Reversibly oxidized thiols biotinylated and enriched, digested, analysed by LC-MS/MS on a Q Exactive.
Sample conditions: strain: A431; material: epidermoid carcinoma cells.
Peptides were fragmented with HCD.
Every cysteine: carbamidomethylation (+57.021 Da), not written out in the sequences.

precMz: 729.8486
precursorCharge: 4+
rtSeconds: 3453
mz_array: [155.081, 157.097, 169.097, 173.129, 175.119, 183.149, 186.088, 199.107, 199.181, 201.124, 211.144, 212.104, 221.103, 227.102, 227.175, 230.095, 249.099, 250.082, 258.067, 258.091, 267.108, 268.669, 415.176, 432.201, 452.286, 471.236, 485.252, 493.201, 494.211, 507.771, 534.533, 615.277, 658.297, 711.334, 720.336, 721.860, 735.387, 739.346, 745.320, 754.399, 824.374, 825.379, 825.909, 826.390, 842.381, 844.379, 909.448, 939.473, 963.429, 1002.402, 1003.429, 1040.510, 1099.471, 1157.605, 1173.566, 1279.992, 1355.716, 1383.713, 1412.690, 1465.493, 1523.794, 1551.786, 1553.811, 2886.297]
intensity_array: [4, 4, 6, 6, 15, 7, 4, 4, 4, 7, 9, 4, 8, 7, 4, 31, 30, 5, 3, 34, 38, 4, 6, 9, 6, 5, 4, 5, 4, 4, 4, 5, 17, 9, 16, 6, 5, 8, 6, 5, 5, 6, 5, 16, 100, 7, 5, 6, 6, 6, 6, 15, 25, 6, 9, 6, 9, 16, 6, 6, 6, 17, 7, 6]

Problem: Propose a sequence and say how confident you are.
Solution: EHPEPCPRPEPIPLPAPCPSPEPCR 0.99

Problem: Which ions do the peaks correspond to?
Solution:
m/z 842.381: y7
m/z 267.108: b2
m/z 258.091: int(PC)
m/z 230.095: int(PC-CO)
m/z 249.099: b2-H2O
m/z 1099.471: y9
m/z 658.297: y5
m/z 720.336: b12 2+
m/z 175.119: y1
m/z 432.201: y3
m/z 711.334: b12-H2O 2+
m/z 211.144: int(PI)
m/z 739.346: y13 2+
m/z 227.102: int(PE)
m/z 183.149: int(PI-CO)
m/z 1003.429: b8
m/z 415.176: y3-NH3
m/z 1002.402: y8
m/z 169.097: int(PA)
m/z 745.320: y6
m/z 493.201: b4
m/z 615.277: b10 2+
m/z 909.448: b16 2+
m/z 824.374: y7-H2O
m/z 199.107: int(PE-CO)